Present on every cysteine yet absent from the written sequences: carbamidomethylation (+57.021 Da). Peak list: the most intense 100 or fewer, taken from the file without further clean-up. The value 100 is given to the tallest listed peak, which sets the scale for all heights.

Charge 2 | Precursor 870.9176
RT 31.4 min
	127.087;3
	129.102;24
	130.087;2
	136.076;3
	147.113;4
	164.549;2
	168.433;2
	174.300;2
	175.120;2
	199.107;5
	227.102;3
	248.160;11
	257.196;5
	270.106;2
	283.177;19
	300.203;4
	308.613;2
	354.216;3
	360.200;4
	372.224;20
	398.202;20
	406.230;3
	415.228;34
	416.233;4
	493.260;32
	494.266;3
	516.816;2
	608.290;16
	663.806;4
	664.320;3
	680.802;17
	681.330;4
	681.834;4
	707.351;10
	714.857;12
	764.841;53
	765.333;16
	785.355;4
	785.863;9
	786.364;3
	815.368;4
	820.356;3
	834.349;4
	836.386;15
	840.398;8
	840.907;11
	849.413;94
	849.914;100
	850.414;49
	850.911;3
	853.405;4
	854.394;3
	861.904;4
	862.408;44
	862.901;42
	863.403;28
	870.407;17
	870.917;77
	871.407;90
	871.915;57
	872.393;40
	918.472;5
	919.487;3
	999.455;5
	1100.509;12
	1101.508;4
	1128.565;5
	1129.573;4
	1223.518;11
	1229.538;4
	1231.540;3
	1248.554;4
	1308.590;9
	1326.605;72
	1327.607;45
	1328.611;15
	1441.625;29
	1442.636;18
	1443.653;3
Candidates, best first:
1) [+43.0058]-KKDPETYEVDSGTTK (99%)
PTMs: carbamylation on the N-terminus
Molecular formula: C73H117N19O30
Theoretical neutral mass: 1739.8214 Da
Error: -0.4 ppm
Explained intensity: 43%
Cleavages seen: 13 of 14
From protein: DNA-directed RNA polymerase I subunit RPA43 (POLR1F, Q3B726)
Organism: Homo sapiens
Peaks accounted for:
y1 147.113
y2 248.160
y4 406.230
y5 493.260
y6 608.290
y7 707.351
y8 836.386
y9 999.455
y10 1100.509
y11 1229.538
y12 1326.605
y12 2+ 663.806
y13 1441.625
y14 2+ 785.355
b2 300.203
b3 415.228
b10 1248.554
y1-H2O 129.102
y1-NH3 130.087
y12-H2O 1308.590
b2-NH3 283.177
b3-NH3 398.202
b10-NH3 1231.540
prec-H2O 2+ 861.904
prec-NH3 2+ 862.408
prec 2+ 870.917
internal PE-CO 199.107
internal PE 227.102
imm(Y) 136.076
b3 M+1 416.233
y5 M+1 494.266
y10 M+1 1101.508
y12 M+1 1327.607
y12 M+2 1328.611
y13 M+1 1442.636

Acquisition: The sample under study is from Homo sapiens. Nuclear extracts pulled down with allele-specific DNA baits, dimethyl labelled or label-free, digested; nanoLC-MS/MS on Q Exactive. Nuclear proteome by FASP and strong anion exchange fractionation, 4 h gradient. Sample conditions: strain: LoVo. Peptides were generated by digestion with trypsin. The technique used to fragment the peptides was HCD.